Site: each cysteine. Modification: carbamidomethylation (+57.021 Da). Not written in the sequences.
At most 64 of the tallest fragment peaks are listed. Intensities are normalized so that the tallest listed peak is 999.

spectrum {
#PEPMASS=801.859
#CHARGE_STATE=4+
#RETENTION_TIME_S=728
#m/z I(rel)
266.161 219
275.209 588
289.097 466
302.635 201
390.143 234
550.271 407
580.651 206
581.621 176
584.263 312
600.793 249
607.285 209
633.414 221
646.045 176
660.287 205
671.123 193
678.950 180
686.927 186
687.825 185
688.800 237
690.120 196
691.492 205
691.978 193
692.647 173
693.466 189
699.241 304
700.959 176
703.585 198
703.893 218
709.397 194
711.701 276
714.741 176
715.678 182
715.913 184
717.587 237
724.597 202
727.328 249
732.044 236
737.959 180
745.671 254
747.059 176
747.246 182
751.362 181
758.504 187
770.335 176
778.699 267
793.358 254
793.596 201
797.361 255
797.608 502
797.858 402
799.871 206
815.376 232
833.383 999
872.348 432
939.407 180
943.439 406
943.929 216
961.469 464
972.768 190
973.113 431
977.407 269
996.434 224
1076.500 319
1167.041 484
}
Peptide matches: {"CQTGCHKPGVGHGTEPCKHDKPADCDKK": 0.90}
Mods: only the fixed ones; Chemical formula: C129H206N44O44S4; Cleavages seen: 12 of 27; Observed mass: 3203.407 Da; Order taken from the database: C1-Q2, G4-K7, P8-H12, T14-E15, P16-K18, P22-D24, C25-D26
What each peak is: 266.161 int HK; 275.209 y2; 289.097 b2; 390.143 b3; 550.271 y4; 607.285 y10^2; 660.287 b12^2; 688.800 b13^2; 797.361 p-H2O^4; 797.608 p-NH3^4; 797.858 p-NH3^4+i; 799.871 y13^2; 815.376 y7-H2O; 833.383 y7; 872.348 b7; 943.439 y16^2; 961.469 y8; 972.768 y26^3; 977.407 b26^3; 996.434 b18^2; 1076.500 y9; 1167.041 y21^2

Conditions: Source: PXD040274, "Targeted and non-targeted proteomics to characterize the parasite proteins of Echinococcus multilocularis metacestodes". Material from Echinococcus multilocularis was analysed. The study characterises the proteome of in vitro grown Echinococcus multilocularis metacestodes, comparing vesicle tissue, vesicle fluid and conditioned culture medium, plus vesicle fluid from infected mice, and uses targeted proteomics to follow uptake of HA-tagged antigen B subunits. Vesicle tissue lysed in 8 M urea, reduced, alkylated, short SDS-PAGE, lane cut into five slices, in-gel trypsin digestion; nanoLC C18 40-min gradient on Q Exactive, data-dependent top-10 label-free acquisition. Sample conditions: material: metacestode vesicle tissue; method: nanoLC C18, Q Exactive, data-dependent label-free. The protease here was trypsin. Ions fragmented via HCD.